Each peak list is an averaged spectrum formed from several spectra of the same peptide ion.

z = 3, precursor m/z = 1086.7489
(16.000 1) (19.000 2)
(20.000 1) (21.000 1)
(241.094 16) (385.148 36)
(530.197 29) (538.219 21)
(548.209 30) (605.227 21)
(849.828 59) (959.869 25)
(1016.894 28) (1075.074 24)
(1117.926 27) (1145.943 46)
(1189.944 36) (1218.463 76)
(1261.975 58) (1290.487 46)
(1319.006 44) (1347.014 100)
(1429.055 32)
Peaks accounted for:
mz,ion
849.83,y23++
959.87,y25++
1016.89,y27++
1145.94,y31++
1347.01,y37++
241.09,b4-H2O
385.15,b6-H2O
548.21,b7-H2O
605.23,b8-H2O
ID: GGSGGSYGGGSGSGGGSGGGYGGGSGGGHSGGSGGGHSGGSGGN[+0.9840] 60%

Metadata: Organism(s): Escherichia coli. Fragmentation used: HCD.